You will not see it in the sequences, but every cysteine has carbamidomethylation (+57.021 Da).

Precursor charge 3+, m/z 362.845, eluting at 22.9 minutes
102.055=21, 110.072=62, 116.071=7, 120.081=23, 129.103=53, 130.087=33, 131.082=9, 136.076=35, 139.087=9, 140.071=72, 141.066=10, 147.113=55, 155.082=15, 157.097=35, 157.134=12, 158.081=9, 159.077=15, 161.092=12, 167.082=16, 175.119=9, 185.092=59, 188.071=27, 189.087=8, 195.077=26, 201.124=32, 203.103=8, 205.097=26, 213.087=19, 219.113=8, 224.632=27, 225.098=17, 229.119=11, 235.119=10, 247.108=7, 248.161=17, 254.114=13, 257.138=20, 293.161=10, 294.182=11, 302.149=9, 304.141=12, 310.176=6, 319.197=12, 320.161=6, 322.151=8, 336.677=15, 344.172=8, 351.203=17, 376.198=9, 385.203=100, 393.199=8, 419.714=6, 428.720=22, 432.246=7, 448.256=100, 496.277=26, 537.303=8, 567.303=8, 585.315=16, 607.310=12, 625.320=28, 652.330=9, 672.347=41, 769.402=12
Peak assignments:
- y1 +K, 147.113
- y2 +F, 294.182
- y3 +G, 351.203
- y4 +P, 448.256
- y4²⁺, 224.632
- y5 +H, 585.315
- y5²⁺, 293.161
- y6 +S, 672.347
- y6²⁺, 336.677
- y7 +P, 769.402
- y7²⁺, 385.203
- y7³⁺, 257.138
- y8²⁺ +S, 428.720
- y1-H2O, 129.103
- y1-NH3, 130.087
- y7-H2O²⁺, 376.198
- y8-H2O²⁺, 419.714
- b2-H2O, 213.087
- a1, 102.055
- a2, 203.103
- internal PG, 155.082
- internal SP-CO, 157.097
- internal TS-CO, 161.092
- internal SP-H2O, 167.082
- internal SP, 185.092
- internal TS, 189.087
- internal GF, 205.097
- internal SH, 225.098
- internal HP, 235.119
- internal PGF, 302.149
- internal PSH-H2O, 304.141
- internal PSH, 322.151
- H immonium, 110.072
- F immonium, 120.081
Possible peptides:
1. ETSPSHPGFK: confident
Share of listed intensity explained: 66%; Protein's organism: Homo sapiens; Neutral mass: 1085.513 Da; Order taken from the database: E1-T2

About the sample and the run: Origin (species): Homo sapiens. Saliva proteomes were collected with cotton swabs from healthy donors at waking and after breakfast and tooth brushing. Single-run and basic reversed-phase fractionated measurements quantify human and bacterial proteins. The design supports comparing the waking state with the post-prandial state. Digestion: trypsin. Fragmentation by HCD.